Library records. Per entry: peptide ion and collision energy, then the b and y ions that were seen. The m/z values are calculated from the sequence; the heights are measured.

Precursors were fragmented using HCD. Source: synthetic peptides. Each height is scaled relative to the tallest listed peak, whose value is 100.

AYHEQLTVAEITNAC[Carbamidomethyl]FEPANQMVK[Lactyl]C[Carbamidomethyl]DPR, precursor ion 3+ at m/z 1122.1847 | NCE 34
175.119 = 12.9 [y1]
272.172 = 100.0 [y2]
372.167 = 6.2 [b3]
501.209 = 4.0 [b4]
629.268 = 8.1 [b5]
742.352 = 7.0 [b6]

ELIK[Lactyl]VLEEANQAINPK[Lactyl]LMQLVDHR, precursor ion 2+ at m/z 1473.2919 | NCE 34
175.119 = 30.2 [y1]
243.134 = 19.3 [b2]
312.178 = 100.0 [y2]
556.334 = 22.1 [b4]
655.403 = 23.1 [b5]
898.456 = 11.1 [y7]
1011.540 = 15.3 [y8]
1308.709 = 48.6 [y10]
1422.752 = 26.5 [y11]

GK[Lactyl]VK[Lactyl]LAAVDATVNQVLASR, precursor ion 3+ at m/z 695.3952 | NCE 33
175.119 = 50.9 [y1]
258.145 = 66.3 [b2]
262.151 = 15.4 [y2]
333.188 = 26.6 [y3]
357.213 = 35.2 [b3]
371.229 = 15.9 [b6 2+]
406.747 = 6.5 [b7 2+]
446.272 = 42.2 [y4]
545.341 = 35.4 [y5]
557.329 = 23.4 [b4]
670.413 = 15.1 [b5]
673.399 = 24.5 [y6]
741.451 = 23.9 [b6]
770.422 = 6.7 [b14 2+]
787.442 = 100.0 [y7]
812.488 = 37.2 [b7]
886.510 = 38.4 [y8]
911.556 = 11.7 [b8]
987.558 = 24.1 [y9]
1058.595 = 14.7 [y10]
1173.622 = 21.2 [y11]

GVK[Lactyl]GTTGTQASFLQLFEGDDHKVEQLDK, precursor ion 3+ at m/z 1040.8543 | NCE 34
147.113 = 47.3 [y1]
157.097 = 38.0 [b2]
258.145 = 80.5 [b5 2+]
262.140 = 40.3 [y2]
357.213 = 98.4 [b3]
375.224 = 26.3 [y3]
414.235 = 24.0 [b4]
503.282 = 57.8 [y4]
632.325 = 73.3 [y5]
642.315 = 38.1 [y11 2+]
731.393 = 58.6 [y6]
859.488 = 30.5 [y7]
996.547 = 100.0 [y8]
1074.534 = 28.5 [y18 2+]
1110.053 = 30.1 [y19 2+]
1111.574 = 56.9 [y9]
1253.116 = 48.9 [y22 2+]
1283.623 = 96.9 [y11]
1412.665 = 56.9 [y12]
1559.734 = 84.3 [y13]
1672.818 = 41.9 [y14]

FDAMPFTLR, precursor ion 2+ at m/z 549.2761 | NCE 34
175.119 = 11.2 [y1]
263.103 = 61.4 [b2]
288.203 = 2.4 [y2]
317.190 = 7.4 [y5 2+]
334.140 = 47.9 [b3]
389.251 = 4.2 [y3]
536.319 = 4.9 [y4]
633.372 = 100.0 [y5]
764.412 = 13.2 [y6]
835.449 = 34.5 [y7]
950.476 = 15.3 [y8]

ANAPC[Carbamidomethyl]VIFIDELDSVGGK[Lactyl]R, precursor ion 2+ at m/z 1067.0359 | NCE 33
175.119 = 57.8 [y1]
186.087 = 54.2 [b2]
257.124 = 17.4 [b3]
432.257 = 16.2 [y3]
489.278 = 44.1 [y4]
675.378 = 87.5 [y6]
790.405 = 28.2 [y7]
903.489 = 16.5 [y8]
1032.532 = 45.7 [y9]
1147.559 = 93.3 [y10]
1260.643 = 66.3 [y11]
1407.711 = 100.0 [y12]
1520.796 = 56.9 [y13]

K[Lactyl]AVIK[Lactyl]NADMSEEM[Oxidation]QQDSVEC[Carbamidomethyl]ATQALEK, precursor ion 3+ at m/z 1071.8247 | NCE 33
147.113 = 26.6 [y1]
272.160 = 31.1 [b2]
276.155 = 31.1 [y2]
371.229 = 100.0 [b3]
389.239 = 23.6 [y3]
460.277 = 37.5 [y4]
484.313 = 23.6 [b4]
588.335 = 14.6 [y5]
684.429 = 25.2 [b5]
689.383 = 25.4 [y6]
760.420 = 18.2 [y7]
984.536 = 18.0 [b8]
1460.694 = 13.9 [b12]
1507.175 = 19.1 [y26 2+]

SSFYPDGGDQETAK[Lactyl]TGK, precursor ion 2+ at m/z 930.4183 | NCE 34
147.113 = 12.4 [y1]
175.071 = 5.8 [b2]
204.134 = 15.8 [y2]
305.182 = 27.3 [y3]
322.140 = 34.6 [b3]
485.203 = 4.2 [b4]
505.298 = 26.2 [y4]
576.335 = 20.7 [y5]
582.281 = 17.5 [y11 2+]
677.383 = 24.4 [y6]
688.320 = 36.7 [y13 2+]
769.852 = 6.3 [y14 2+]
806.425 = 14.5 [y7]
934.484 = 12.5 [y8]
1049.511 = 4.8 [y9]
1106.532 = 7.3 [y10]
1163.554 = 31.2 [y11]
1278.581 = 24.4 [y12]
1375.634 = 100.0 [y13]
1538.697 = 3.3 [y14]

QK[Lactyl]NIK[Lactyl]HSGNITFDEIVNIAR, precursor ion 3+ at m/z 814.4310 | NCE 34
175.119 = 30.9 [y1]
246.156 = 10.6 [y2]
329.182 = 16.6 [b2]
359.240 = 7.4 [y3]
443.225 = 4.2 [b3]
447.246 = 2.8 [b6 2+]
473.283 = 42.6 [y4]
556.309 = 4.1 [b4]
572.352 = 65.7 [y5]
576.294 = 18.0 [b9 2+]
685.436 = 50.2 [y6]
756.425 = 3.2 [b5]
814.478 = 70.8 [y7]
843.434 = 4.8 [y15 2+]
893.484 = 5.6 [b6]
929.505 = 88.3 [y8]
935.471 = 3.6 [b15 2+]
1037.537 = 5.7 [b8]
1076.573 = 97.4 [y9]
1151.580 = 3.9 [b9]
1177.621 = 100.0 [y10]
1290.705 = 9.2 [y11]
1404.748 = 4.0 [y12]
1461.770 = 15.8 [y13]
1548.802 = 17.4 [y14]
1685.861 = 5.4 [y15]

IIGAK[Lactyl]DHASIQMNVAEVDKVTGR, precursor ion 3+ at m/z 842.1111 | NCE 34
175.119 = 29.6 [y1]
227.175 = 17.3 [b2]
232.140 = 12.8 [y2]
280.679 = 5.8 [y5 2+]
284.197 = 14.1 [b3]
333.188 = 16.3 [y3]
355.234 = 5.6 [b4]
387.727 = 5.3 [y7 2+]
432.257 = 21.9 [y4]
452.248 = 6.8 [y8 2+]
487.767 = 9.0 [y9 2+]
560.352 = 59.5 [y5]
603.828 = 11.4 [b11 2+]
675.378 = 38.8 [y6]
774.447 = 34.2 [y7]
775.903 = 5.7 [b14 2+]
807.436 = 8.5 [b7]
878.473 = 13.4 [b8]
903.489 = 46.9 [y8]
927.978 = 7.1 [y17 2+]
965.505 = 18.0 [b9]
974.527 = 100.0 [y9]
985.492 = 6.8 [y18 2+]
1073.595 = 24.6 [y10]
1078.589 = 18.4 [b10]
1149.579 = 12.6 [y21 2+]
1187.638 = 33.1 [y11]
1206.648 = 26.8 [b11]
1318.678 = 23.3 [y12]
1446.737 = 9.6 [y13]
1451.731 = 9.3 [b13]

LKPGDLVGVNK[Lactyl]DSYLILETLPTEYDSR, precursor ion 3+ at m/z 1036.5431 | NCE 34
175.119 = 8.4 [y1]
242.186 = 10.5 [b2]
262.151 = 54.7 [y2]
377.178 = 4.0 [y3]
434.196 = 3.7 [y7 2+]
511.287 = 4.0 [b5]
540.241 = 9.4 [y4]
597.348 = 1.0 [b11 2+]
624.372 = 2.6 [b6]
654.862 = 3.0 [b12 2+]
669.284 = 4.3 [y5]
698.378 = 1.4 [b13 2+]
723.440 = 4.7 [b7]
770.332 = 6.4 [y6]
779.909 = 2.1 [b14 2+]
780.461 = 1.0 [b8]
836.451 = 1.0 [b15 2+]
867.384 = 100.0 [y7]
879.530 = 5.2 [b9]
980.468 = 17.6 [y8]
993.573 = 2.3 [b10]
1081.516 = 30.4 [y9]
1193.689 = 1.8 [b11]
1210.559 = 28.0 [y10]
1308.716 = 2.4 [b12]
1323.643 = 26.0 [y11]
1395.748 = 2.3 [b13]
1436.727 = 10.3 [y12]
1549.811 = 2.9 [y13]
1558.811 = 4.5 [b14]
1671.895 = 3.3 [b15]
1784.979 = 1.2 [b16]

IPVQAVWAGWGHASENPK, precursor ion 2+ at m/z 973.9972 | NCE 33
147.113 = 22.6 [y1]
211.144 = 46.6 [b2]
244.166 = 79.7 [y2]
310.213 = 26.9 [b3]
358.208 = 19.7 [y3]
438.271 = 30.7 [b4]
487.251 = 10.3 [y4]
509.308 = 50.0 [b5]
574.283 = 26.1 [y5]
608.377 = 25.1 [b6]
645.320 = 28.0 [y6]
670.313 = 13.8 [y12 2+]
782.379 = 18.9 [y7]
839.401 = 38.4 [y8]
1025.480 = 22.3 [y9]
1082.501 = 94.9 [y10]
1153.538 = 96.6 [y11]
1339.618 = 100.0 [y12]
1438.686 = 52.8 [y13]
1509.723 = 28.2 [y14]
1637.782 = 14.8 [y15]

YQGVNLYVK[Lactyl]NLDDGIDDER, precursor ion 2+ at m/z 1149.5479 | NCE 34
175.119 = 100.0 [y1]
292.129 = 42.0 [b2]
304.162 = 49.1 [y2]
349.151 = 24.4 [b3]
675.346 = 22.8 [b6]
704.321 = 45.2 [y6]
819.348 = 20.2 [y7]
934.375 = 19.5 [y8]
1361.618 = 24.4 [y11]
1623.750 = 17.0 [y13]